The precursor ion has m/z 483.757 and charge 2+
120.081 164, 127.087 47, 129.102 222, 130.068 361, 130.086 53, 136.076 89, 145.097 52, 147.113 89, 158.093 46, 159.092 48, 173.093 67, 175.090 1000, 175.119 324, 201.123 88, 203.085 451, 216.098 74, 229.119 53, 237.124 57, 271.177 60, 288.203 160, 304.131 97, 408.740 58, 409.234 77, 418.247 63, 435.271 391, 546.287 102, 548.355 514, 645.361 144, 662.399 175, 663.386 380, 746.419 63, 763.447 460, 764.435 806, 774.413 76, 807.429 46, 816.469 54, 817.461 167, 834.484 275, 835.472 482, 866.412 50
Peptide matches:
  MATN[Deamidated]LFIR (very likely)
Mods: deamidation on N4 | Explained intensity: 69% | Cleavages seen: 7 of 7 | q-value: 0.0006 | Residues whose order the peaks leave open: none
Matched peaks: 120.081 (immonium F), 145.097 (int AT-CO), 158.093 (y1-NH3), 173.093 (int AT), 175.090 (a2), 175.119 (y1), 201.123 (int N[Deamidated]L-CO), 203.085 (b2), 229.119 (int N[Deamidated]L), 271.177 (y2-NH3), 288.203 (y2), 304.131 (b3), 409.234 (y7-H2O²⁺), 418.247 (y3-NH3), 435.271 (y3), 548.355 (y4), 663.386 (y5), 746.419 (y6-H2O), 764.435 (y6), 817.461 (y7-H2O), 835.472 (y7)

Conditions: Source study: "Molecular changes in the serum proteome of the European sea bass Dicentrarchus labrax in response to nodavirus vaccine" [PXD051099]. The sample derives from Dicentrarchus labrax. Experimental condition: material: blood serum. For digestion, trypsin was used. The spectra were recorded on Orbitrap Exploris 480.